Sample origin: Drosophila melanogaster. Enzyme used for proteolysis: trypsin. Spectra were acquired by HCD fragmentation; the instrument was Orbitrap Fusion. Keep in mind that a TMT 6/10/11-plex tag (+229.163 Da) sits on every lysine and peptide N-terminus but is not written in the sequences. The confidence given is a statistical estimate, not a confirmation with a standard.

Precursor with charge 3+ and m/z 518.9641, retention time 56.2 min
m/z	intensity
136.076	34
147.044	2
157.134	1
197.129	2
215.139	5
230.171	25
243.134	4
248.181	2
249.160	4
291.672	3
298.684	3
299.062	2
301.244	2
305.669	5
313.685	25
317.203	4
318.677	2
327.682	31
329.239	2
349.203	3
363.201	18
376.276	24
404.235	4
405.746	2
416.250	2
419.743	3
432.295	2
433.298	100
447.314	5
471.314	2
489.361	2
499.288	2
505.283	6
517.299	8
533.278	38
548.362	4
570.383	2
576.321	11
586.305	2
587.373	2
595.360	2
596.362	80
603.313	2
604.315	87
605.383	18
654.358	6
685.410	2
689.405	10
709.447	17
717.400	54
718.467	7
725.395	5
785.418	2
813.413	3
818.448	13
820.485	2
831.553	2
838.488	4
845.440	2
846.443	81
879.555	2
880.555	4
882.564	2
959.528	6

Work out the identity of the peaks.
376.276 y1
433.298 y2
596.362 y3
298.684 y3^2+
709.447 y4
838.488 y5
317.203 b1
404.235 b2
533.278 b3
604.315 b4
717.400 b5
846.443 b6
959.528 b7
820.485 y5-H2O
586.305 b4-H2O
505.283 a3
576.321 a4
689.405 a5
818.448 a6
215.139 int(LE-CO)
243.134 int(LE)
136.076 Imm-Y
230.171 cleaved tag

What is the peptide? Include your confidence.
  SSEALEIYGK | 0.99